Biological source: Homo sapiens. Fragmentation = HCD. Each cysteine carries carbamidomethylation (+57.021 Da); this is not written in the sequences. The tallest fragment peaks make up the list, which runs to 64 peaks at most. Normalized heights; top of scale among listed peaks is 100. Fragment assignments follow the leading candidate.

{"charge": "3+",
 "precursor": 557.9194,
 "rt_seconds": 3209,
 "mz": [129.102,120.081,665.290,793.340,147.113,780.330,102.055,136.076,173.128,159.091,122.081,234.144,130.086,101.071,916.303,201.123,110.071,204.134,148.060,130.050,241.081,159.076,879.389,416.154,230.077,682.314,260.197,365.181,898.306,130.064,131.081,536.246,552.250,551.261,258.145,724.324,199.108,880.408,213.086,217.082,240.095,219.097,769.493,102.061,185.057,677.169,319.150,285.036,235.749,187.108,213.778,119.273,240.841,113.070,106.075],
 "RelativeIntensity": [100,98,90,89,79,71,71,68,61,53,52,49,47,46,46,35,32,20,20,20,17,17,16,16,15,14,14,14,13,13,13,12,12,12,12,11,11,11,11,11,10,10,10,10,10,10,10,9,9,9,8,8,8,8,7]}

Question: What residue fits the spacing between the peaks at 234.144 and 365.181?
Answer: The spacing of 131.037 matches methionine (M), whose residue mass is 131.040.

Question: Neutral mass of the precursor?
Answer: Using (m/z − 1.00728) × 3, the mass is 1670.736 Da.

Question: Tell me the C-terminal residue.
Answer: Lysine, written K.

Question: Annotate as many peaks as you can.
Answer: y1 +K 147.113, y2 +S 234.144, y3 +M 365.181, y4 +W 551.261, y6 +DN 780.330, y7 +V 879.389, b4 536.246, b5 +E 665.290, b6 +Q 793.340, y1-H2O 129.102, y1-NH3 130.086, p-NH3^3+ 552.250, int DNW 416.154, imm Q 101.071, imm E 102.055, imm Y 136.076, imm W 159.091

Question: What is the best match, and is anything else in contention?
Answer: YRDTEQVDNWMSK 99%

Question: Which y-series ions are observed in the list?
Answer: y1, y2, y3, y4, y6 and y7.

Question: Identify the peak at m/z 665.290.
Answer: The peak at m/z 665.290 belongs to b5, i.e. the first 5 residues (YRDTE), charge 1+.

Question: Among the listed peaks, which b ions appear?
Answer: b4, b5 and b6.